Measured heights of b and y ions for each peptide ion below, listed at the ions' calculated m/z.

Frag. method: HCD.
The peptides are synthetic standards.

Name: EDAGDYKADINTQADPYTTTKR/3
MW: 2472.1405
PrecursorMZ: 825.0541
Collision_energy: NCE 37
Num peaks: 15
175.119 304 y1
245.077 176 b2
316.114 32 b3
404.262 36 y3
433.740 138 y7^2
505.309 66 y4
606.357 218 y5
651.226 38 b6
769.420 147 y6
866.473 999 y7
965.385 82 b9
981.500 118 y8
1052.537 100 y9
1078.469 51 b10
1281.643 46 y11

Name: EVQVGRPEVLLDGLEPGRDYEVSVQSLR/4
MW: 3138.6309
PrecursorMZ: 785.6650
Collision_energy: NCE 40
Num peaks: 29
175.119 685 y1
229.118 218 b2
288.203 96 y2
357.177 156 b3
375.235 94 y3
383.714 43 b7^2
503.294 182 y4
513.267 38 b5
602.362 72 y5
669.368 43 b6
689.394 228 y6
753.389 999 y13^2
766.421 89 b7
788.462 175 y7
817.910 109 y14^2
874.452 61 y15^2
895.463 229 b8
895.472 229 y24^3
902.963 531 y16^2
917.505 77 y8
928.494 115 y25^3
951.486 44 b26^3
960.477 255 y17^2
971.181 96 y26^3
994.532 118 b9
1017.019 108 y18^2
1080.568 184 y9
1107.616 168 b10
1195.595 68 y10

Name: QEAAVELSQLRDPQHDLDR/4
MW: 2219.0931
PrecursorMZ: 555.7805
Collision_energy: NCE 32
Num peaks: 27
175.119 287 y1
258.108 143 b2
328.162 295 y5^2
329.146 47 b3
392.191 43 y6^2
403.230 227 y3
440.717 999 y7^2
464.904 43 y11^3
493.915 104 y12^3
518.257 283 y4
531.609 241 y13^3
574.624 327 y14^3
576.281 104 y9^2
607.646 297 y15^3
631.326 117 y16^3
632.823 193 y10^2
655.005 72 y17^3
655.316 539 y5
696.853 204 y11^2
740.369 836 y12^2
741.378 249 b7
783.374 71 y6
796.911 583 y13^2
861.432 501 y14^2
880.427 185 y7
910.966 122 y15^2
946.485 52 y16^2

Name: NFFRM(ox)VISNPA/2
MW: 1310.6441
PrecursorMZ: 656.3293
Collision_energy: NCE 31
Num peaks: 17
187.108 999 y2
262.119 30 b2
301.151 43 y3
356.665 21 b5^2
388.183 8 y4
406.200 40 b6^2
409.187 6 b3
462.742 17 b7^2
506.258 12 b8^2
565.288 20 b4
712.324 34 b5
811.392 146 b6
903.472 15 y8
924.476 159 b7
1011.508 116 b8
1050.540 20 y9
1125.551 373 b9

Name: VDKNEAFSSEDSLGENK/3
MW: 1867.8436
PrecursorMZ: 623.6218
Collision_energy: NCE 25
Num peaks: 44
147.113 58 y1
215.103 119 b2
261.156 242 y2
280.656 18 y5^2
293.645 13 b5^2
324.172 21 y6^2
329.164 143 b6^2
343.198 27 b3
381.685 31 y7^2
390.198 76 y3
402.698 136 b7^2
446.206 209 y8^2
446.214 209 b8^2
447.220 863 y4
457.241 35 b4
489.722 200 y9^2
489.730 200 b9^2
533.238 169 y10^2
554.251 98 b10^2
560.304 324 y5
586.283 140 b5
606.773 90 y11^2
611.765 137 b11^2
642.291 19 y12^2
647.336 508 y6
655.281 121 b12^2
657.320 584 b6
711.823 28 b13^2
740.334 11 b14^2
762.363 999 y7
804.389 493 b7
804.855 45 b15^2
827.881 141 y15^2
861.876 15 b16^2
885.395 226 y16^2
891.405 650 y8
891.421 650 b8
978.437 608 y9
978.453 608 b9
1065.469 488 y10
1107.495 31 b10
1212.538 72 y11
1222.522 27 b11
1309.554 37 b12

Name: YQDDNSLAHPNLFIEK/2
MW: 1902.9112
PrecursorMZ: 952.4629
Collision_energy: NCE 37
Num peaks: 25
147.113 558 y1
276.155 591 y2
292.129 605 b2
389.239 406 y3
407.156 209 b3
522.183 133 b4
536.308 351 y4
571.249 22 b10^2
628.271 56 b11^2
636.226 26 b5
649.392 151 y5
723.258 55 b6
763.435 133 y6
836.342 52 b7
860.488 999 y7
997.547 178 y8
1044.438 221 b9
1068.584 144 y9
1181.668 57 y10
1255.534 66 b11
1268.700 42 y11
1368.618 51 b12
1382.743 20 y12
1515.686 53 b13
1612.797 48 y14